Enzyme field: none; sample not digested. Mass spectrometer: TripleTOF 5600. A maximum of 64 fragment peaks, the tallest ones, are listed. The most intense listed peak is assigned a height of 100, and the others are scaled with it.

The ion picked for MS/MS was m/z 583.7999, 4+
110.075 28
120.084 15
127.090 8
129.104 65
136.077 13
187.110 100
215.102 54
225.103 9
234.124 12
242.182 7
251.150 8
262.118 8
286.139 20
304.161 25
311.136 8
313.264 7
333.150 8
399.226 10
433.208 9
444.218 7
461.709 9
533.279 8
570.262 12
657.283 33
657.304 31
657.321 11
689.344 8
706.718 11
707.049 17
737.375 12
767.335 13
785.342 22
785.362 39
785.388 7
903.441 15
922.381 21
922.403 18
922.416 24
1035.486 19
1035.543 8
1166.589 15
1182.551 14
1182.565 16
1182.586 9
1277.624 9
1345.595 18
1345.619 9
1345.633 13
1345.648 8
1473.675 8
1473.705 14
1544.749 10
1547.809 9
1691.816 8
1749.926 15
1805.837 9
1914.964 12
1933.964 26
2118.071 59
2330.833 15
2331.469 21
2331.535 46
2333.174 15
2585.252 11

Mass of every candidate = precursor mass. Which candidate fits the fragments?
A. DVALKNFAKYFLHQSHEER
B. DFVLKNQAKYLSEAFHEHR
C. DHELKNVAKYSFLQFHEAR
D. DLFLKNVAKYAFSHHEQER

A, DVALKNFAKYFLHQSHEER.

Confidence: very strong
Labelled peaks:
304.161	y2
433.208	y3
570.262	y4
657.304	y5
785.362	y6
922.416	y7
461.709	y7++
1035.486	y8
1182.565	y9
1345.633	y10
1473.705	y11
737.375	y11++
1544.749	y12
1691.816	y13
1805.837	y14
903.441	y14++
1933.964	y15
2118.071	y17
706.718	y17+++
215.102	b2
286.139	b3
399.226	b4
1547.809	b13
767.335	y6-H2O
187.110	a2
1166.589	prec++
234.124	int NF-CO
242.182	int LK
251.150	int LH
262.118	int NF
311.136	int YF
333.150	int NFA
136.077	imm(Y)
707.049	y17+++ 13C